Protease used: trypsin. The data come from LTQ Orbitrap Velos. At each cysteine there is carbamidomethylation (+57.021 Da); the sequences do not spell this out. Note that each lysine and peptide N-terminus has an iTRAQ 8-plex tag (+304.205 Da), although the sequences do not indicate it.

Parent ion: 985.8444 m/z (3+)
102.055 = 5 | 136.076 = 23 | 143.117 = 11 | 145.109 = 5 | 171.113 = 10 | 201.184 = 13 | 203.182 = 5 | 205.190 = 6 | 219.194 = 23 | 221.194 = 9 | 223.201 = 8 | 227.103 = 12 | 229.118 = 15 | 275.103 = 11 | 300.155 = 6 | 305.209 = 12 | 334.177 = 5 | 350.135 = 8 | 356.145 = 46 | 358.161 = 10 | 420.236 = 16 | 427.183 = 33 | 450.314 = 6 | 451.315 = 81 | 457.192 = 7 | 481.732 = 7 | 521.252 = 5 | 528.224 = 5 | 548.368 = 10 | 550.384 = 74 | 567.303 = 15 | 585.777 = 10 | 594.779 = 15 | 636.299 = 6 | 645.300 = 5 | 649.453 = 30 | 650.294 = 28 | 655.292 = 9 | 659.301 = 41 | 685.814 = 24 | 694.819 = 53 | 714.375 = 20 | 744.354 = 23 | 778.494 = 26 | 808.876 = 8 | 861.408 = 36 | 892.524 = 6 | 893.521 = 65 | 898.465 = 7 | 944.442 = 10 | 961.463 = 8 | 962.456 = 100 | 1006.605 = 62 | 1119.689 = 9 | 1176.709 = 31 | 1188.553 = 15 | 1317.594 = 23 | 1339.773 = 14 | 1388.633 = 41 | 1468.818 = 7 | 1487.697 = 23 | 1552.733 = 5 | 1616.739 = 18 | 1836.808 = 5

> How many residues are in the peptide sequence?
20 amino acid residues.

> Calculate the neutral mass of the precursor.
2954.511 Da, which is the difference m/z − 1.00728 multiplied by 3.

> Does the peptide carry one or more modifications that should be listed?
Yes. On the peptide: oxidation on M4.

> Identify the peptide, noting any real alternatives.
* DFFM(ox)TPEEAVEYGIIDEVVK: 0.99

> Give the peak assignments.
{"Imm-E": 102.055, "Imm-Y": 136.076, "int AV-CO": 143.117, "int AV": 171.113, "int PE": 227.103, "int VE": 229.118, "int EAV": 300.155, "tag ion": 305.209, "int YGI": 334.177, "int EYG": 350.135, "int PEE": 356.145, "int IDE": 358.161, "b1": 420.236, "int PEEA": 427.183, "y1": 451.315, "int TPEE": 457.192, "y2": 550.384, "b2": 567.303, "y3": 649.453, "int PEEAVE": 655.292, "b3": 714.375, "y4": 778.494, "b4": 861.408, "y5": 893.521, "b5-H2O": 944.442, "b5": 962.456, "y6": 1006.605, "y7": 1119.689, "y8": 1176.709, "b7": 1188.553, "b8": 1317.594, "y9": 1339.773, "b9": 1388.633, "y10": 1468.818, "b10": 1487.697, "b11-CH4SO": 1552.733, "b11": 1616.739, "b13": 1836.808}

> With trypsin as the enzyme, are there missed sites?
Zero missed sites.

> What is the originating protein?
ATP-dependent Clp protease proteolytic subunit (PTTT1_LOCUS34714, A0A8J9X4G3), residues 105 to 124.